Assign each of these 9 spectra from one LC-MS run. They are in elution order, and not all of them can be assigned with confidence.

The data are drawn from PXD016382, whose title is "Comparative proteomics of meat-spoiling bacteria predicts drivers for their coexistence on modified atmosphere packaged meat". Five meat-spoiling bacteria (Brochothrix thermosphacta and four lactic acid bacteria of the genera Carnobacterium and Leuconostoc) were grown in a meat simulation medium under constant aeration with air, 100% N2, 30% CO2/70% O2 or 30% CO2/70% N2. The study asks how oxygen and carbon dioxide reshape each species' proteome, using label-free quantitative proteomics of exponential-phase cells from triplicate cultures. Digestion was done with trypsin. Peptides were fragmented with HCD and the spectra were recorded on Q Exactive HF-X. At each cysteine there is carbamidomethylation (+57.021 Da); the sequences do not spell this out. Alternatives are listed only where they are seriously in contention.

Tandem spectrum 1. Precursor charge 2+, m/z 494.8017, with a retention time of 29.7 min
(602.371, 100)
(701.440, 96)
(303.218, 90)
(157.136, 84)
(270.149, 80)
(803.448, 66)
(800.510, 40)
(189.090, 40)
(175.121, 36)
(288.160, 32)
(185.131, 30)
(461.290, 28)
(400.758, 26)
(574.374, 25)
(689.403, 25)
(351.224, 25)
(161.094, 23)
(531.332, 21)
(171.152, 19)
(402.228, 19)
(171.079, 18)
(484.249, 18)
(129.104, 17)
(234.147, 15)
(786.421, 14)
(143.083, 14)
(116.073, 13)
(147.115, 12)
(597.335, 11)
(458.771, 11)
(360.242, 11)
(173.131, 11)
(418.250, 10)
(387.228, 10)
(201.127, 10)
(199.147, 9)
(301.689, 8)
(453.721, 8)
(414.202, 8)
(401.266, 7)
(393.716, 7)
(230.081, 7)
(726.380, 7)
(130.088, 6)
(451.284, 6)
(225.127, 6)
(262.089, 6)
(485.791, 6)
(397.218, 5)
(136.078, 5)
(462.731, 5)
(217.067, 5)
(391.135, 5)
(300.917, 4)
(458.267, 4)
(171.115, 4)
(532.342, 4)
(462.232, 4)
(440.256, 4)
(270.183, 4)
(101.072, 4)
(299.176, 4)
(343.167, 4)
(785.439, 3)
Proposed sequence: STVVALDKR
Posterior probability: 99%
Molecular formula: C42H77N13O14
Cleavages seen: 8 of 8
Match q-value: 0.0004
Order not shown by the fragments: none
Assigned peaks: 157.136 internal AL-CO, 161.094 a2, 171.079 b2-H2O, 171.115 internal VA, 171.152 internal VV-CO, 173.131 internal TV-CO, 175.121 y1, 185.131 internal AL, 189.090 b2, 199.147 internal VV, 201.127 internal TV, 270.149 b3-H2O, 270.183 internal VVA, 288.160 b3, 301.689 y5++, 303.218 y2, 351.224 y6++, 387.228 b4, 400.758 y7++, 418.250 y3, 440.256 b5-H2O, 451.284 y8++, 458.267 b5, 485.791 p-H2O++, 531.332 y4, 602.371 y5, 701.440 y6, 800.510 y7
Probably co-isolated: M[Oxidation]NELSYSK, 2+, precursor 494.23. Ions: 147.115 y1, 234.147 y2, 262.089 b2, 391.135 b3, 484.249 y4, 597.335 y5, 726.380 y6

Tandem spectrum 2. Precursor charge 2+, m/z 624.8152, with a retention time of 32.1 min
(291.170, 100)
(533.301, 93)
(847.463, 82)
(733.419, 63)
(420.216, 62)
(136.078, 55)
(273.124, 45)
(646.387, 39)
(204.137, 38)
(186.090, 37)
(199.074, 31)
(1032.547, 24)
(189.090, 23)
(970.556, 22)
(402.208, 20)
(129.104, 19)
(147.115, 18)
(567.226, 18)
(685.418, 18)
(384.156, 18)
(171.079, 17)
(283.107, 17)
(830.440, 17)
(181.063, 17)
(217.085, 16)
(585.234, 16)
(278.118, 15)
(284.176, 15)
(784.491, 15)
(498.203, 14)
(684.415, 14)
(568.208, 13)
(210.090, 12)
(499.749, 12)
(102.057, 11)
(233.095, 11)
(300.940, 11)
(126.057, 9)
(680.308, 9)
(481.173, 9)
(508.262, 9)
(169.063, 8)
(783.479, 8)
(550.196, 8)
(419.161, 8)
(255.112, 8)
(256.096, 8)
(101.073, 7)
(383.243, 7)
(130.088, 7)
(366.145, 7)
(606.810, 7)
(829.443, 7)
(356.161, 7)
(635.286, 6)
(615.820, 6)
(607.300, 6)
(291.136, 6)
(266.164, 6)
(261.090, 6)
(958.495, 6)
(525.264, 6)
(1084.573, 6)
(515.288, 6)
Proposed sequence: ESGQNSILESGK
Posterior probability: 99%
Molecular formula: C50H85N15O22
Cleavages seen: 9 of 11
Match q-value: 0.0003
Order not shown by the fragments: E1-S2, G3-Q4
Assigned peaks: 101.073 imm Q, 102.057 a1, 129.104 y1-H2O, 130.088 y1-NH3, 147.115 y1, 186.090 internal GQ, 189.090 a2, 199.074 b2-H2O, 204.137 y2, 217.085 b2, 255.112 internal SGQ-H2O, 256.096 b3-H2O, 273.124 internal SGQ, 291.170 y3, 384.156 b4-H2O, 402.208 y4-H2O, 420.216 y4, 498.203 b5-H2O, 508.262 y10-NH3++, 515.288 y5-H2O, 533.301 y5, 585.234 b6-H2O, 646.387 y6, 733.419 y7, 830.440 y8-NH3, 847.463 y8, 958.495 y9-NH3, 1032.547 y10

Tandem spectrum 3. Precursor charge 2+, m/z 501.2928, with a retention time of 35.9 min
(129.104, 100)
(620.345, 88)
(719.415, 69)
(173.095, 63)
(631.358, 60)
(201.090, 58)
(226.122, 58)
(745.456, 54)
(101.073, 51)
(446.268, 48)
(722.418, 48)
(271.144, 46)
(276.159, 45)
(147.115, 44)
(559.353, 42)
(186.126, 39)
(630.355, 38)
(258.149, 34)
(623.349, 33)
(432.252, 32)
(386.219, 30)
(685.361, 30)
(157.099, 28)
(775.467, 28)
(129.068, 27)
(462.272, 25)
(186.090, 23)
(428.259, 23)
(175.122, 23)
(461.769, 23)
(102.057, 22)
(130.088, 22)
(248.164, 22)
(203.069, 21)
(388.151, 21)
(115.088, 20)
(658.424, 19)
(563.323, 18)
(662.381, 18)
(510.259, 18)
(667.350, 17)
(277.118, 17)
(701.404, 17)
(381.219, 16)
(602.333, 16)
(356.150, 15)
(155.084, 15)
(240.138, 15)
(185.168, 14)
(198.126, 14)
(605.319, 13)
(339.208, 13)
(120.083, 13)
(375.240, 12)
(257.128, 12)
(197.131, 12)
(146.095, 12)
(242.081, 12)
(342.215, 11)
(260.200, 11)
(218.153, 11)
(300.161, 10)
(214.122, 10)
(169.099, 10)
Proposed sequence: AGQSVIGIEK
Posterior probability: 99%
Molecular formula: C43H76N12O15
Cleavages seen: 7 of 9
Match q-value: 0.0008
Order not shown by the fragments: A1-G2, G7-I8
Assigned peaks: 101.073 a2, 102.057 imm E, 129.068 b2, 129.104 y1-H2O, 130.088 y1-NH3, 147.115 y1, 257.128 b3, 258.149 y2-H2O, 276.159 y2, 300.161 internal GIE, 428.259 y4-H2O, 446.268 y4, 559.353 y5, 658.424 y6, 745.456 y7

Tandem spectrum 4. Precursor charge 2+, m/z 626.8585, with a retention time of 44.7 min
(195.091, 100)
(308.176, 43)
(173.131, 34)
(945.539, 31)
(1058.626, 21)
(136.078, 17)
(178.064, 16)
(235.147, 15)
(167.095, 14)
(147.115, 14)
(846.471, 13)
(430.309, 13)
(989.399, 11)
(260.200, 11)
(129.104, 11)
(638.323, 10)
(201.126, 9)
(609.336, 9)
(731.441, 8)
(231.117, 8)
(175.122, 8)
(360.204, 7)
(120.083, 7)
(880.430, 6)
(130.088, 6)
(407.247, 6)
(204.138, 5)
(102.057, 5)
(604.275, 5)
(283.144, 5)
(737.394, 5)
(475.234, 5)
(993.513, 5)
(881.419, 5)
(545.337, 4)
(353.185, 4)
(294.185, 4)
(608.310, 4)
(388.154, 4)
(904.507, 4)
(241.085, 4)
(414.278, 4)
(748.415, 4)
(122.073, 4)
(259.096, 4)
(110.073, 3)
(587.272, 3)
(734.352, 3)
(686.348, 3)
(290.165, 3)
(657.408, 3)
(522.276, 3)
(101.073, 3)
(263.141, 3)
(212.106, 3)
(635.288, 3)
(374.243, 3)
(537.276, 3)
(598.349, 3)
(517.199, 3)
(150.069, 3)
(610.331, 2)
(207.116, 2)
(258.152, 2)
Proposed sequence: GHIVDSVDGILK
Posterior probability: 99%
Molecular formula: C55H93N15O18
Cleavages seen: 10 of 11
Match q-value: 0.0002
Order not shown by the fragments: S6-V7
Assigned peaks: 110.073 imm H, 129.104 y1-H2O, 130.088 y1-NH3, 147.115 y1, 167.095 a2, 195.091 b2, 260.200 y2, 290.165 b3-H2O, 308.176 b3, 407.247 b4, 430.309 y4, 522.276 b5, 545.337 y5, 598.349 y11++, 731.441 y7, 846.471 y8, 880.430 b9, 945.539 y9, 993.513 b10, 1058.626 y10

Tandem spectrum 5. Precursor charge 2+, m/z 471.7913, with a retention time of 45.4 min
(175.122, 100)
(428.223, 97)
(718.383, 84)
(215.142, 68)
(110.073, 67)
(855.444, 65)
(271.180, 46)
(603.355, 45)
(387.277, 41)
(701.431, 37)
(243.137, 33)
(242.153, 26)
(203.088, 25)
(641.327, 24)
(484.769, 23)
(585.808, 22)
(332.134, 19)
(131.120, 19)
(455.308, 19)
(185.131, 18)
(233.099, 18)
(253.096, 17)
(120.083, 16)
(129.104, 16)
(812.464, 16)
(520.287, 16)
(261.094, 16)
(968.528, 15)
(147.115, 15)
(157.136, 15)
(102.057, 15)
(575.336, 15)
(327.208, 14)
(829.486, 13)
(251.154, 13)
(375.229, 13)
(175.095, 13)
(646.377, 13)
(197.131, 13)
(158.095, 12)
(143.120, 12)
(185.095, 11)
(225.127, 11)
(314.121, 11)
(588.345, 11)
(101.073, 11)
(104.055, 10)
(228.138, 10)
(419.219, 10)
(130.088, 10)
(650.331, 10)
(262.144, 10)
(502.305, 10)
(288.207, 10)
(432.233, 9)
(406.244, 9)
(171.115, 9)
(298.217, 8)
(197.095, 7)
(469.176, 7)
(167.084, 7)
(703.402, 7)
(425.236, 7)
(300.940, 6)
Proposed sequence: IQLNVLDK
Posterior probability: 90%
Molecular formula: C42H75N11O13
Cleavages seen: 6 of 7
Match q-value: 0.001
Order not shown by the fragments: N4-V5
Assigned peaks: 101.073 imm Q, 129.104 y1-H2O, 130.088 y1-NH3, 147.115 y1, 225.127 b2-NH3, 242.153 b2, 262.144 y2, 375.229 y3, 406.244 y7-H2O++, 588.345 y5, 701.431 y6, 812.464 y7-NH3, 829.486 y7
Probably co-isolated: IEMALHDTDVLR, 3+, precursor 471.58. Ions: 175.122 y1, 243.137 b2, 288.207 y2, 387.277 y3, 502.305 y4, 603.355 y5, 718.383 y6, 855.444 y7, 968.528 y8

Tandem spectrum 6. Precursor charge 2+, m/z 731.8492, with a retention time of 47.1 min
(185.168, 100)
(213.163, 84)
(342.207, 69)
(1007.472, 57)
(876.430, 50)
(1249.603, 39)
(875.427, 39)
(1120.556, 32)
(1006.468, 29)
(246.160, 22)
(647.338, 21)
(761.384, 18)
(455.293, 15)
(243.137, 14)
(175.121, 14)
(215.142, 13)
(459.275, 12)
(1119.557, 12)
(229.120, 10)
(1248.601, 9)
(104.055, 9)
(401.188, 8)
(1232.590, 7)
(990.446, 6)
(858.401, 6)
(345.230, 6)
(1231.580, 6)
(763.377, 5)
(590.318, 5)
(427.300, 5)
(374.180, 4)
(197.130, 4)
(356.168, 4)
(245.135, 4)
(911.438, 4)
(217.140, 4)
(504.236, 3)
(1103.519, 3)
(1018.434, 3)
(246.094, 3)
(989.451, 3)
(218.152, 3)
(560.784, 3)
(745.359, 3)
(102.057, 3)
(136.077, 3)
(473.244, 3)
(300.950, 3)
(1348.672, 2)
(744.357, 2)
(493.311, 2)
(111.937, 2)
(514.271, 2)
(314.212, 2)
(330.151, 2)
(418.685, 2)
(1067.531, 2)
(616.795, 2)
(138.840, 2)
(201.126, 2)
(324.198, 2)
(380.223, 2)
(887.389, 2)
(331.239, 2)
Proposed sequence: YTMGVWTGYEQK
Posterior probability: 60%
Assigned peaks: 104.055 imm M, 136.077 imm Y, 911.438 y7, 1067.531 y9

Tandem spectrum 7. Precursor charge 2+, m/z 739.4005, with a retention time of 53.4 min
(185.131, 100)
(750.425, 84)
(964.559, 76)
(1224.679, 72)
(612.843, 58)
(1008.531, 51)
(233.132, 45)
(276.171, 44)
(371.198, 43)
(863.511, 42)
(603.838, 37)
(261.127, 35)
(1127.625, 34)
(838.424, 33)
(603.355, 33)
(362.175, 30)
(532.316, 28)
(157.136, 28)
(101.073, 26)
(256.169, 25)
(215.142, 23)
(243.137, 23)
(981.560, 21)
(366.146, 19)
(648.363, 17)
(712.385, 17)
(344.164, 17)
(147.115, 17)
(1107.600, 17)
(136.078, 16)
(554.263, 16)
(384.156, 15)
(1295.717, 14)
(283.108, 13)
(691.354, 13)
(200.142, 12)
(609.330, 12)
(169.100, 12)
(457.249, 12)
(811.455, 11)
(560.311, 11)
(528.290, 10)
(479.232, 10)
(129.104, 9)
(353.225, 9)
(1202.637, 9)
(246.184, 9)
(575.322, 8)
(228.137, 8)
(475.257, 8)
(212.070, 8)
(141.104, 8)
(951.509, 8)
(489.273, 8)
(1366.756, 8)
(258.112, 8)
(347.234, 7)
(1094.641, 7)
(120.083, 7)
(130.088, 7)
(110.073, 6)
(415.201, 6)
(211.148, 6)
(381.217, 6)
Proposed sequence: LEQVGIFMANEVK
Posterior probability: 99%
Molecular formula: C66H108N16O20S
Cleavages seen: 10 of 12
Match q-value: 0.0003
Order not shown by the fragments: L1-E2, N10-E11
Assigned peaks: 101.073 imm Q, 120.083 imm F, 129.104 y1-H2O, 130.088 y1-NH3, 147.115 y1, 215.142 a2, 243.137 b2, 246.184 y2, 371.198 b3, 489.273 y4, 560.311 y5, 609.330 y11-H2O++, 691.354 y6, 838.424 y7, 951.509 y8, 1008.531 y9, 1107.600 y10

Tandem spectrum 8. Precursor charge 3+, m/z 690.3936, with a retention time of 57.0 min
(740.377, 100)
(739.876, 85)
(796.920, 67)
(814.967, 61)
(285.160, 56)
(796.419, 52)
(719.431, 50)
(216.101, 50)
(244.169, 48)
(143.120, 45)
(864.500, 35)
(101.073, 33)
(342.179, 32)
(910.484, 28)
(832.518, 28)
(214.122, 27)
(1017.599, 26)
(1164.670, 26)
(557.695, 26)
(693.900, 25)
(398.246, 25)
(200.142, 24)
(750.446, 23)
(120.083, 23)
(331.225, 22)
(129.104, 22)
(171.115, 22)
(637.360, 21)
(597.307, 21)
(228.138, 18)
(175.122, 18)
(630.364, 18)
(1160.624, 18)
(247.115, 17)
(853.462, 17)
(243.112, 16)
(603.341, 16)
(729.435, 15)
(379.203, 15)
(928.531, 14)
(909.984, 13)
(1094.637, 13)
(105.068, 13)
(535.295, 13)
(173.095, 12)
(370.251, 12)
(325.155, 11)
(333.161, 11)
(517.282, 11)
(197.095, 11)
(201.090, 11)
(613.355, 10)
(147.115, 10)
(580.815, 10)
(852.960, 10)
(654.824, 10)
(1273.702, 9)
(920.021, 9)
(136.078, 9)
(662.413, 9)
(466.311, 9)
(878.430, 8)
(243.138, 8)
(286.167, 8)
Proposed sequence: VNQVELLISAVRPDQYPK
Posterior probability: 99%
Molecular formula: C93H153N25O28
Cleavages seen: 10 of 17
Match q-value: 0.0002
Order not shown by the fragments: V1-N2, S9-D14, Q15-Y16
Assigned peaks: 101.073 imm Q, 129.104 y1-H2O, 136.078 imm Y, 147.115 y1, 197.095 b2-NH3, 214.122 b2, 244.169 y2, 325.155 b3-NH3, 342.179 b3, 517.282 y4-H2O, 535.295 y4, 580.815 y10++, 637.360 y11++, 693.900 y12++, 750.446 y13++, 814.967 y14++, 864.500 y15++, 920.021 y16-NH3++, 928.531 y16++, 1160.624 y10, 1273.702 y11
Probably co-isolated: SQFGQLGGGFLLR, 2+, precursor 690.38. Ions: 175.122 y1, 216.101 b2, 719.431 y7, 832.518 y8, 1017.599 y10, 1164.670 y11

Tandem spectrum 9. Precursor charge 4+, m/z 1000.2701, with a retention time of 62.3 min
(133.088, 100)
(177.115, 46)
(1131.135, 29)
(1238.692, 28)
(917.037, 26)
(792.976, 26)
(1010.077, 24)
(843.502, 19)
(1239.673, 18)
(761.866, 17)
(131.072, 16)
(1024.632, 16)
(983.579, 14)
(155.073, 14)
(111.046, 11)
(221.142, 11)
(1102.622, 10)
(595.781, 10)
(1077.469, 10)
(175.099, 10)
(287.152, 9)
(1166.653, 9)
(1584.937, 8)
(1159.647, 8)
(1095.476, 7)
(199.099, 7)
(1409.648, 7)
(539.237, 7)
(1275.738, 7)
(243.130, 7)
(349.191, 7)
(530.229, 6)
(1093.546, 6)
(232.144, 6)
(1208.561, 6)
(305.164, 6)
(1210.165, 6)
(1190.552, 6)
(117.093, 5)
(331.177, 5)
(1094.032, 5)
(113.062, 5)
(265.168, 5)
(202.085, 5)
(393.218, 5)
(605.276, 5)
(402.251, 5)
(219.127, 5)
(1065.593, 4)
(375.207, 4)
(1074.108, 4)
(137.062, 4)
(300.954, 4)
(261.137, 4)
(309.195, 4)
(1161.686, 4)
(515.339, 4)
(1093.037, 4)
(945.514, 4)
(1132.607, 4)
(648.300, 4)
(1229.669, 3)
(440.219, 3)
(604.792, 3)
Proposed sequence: LGASEM[Oxidation]SGGSTTISNIGSAGGQWFTPVINHPEVAILGIGR
Posterior probability: 90%
Molecular formula: C174H277N49O57S
Cleavages seen: 20 of 39
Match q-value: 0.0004
Order not shown by the fragments: L1-M6, S7-T12, S14-N15, P26-I28, P31-I35, G37-I38, G39-R40
Assigned peaks: 202.085 internal SGG, 232.144 y2, 402.251 y4, 440.219 b5-H2O, 515.339 y5, 605.276 b6, 792.976 y15++, 843.502 y16++, 917.037 y17++, 1010.077 y18++, 1024.632 y10, 1065.593 y19-NH3++, 1074.108 y19++, 1077.469 b12-H2O, 1095.476 b12, 1102.622 y20++, 1131.135 y21++, 1161.686 y11, 1166.653 y22++, 1190.552 b13-H2O, 1208.561 b13, 1210.165 y23++, 1229.669 y24-H2O++, 1238.692 y24++, 1275.738 y12, 1409.648 b15, 1584.937 y15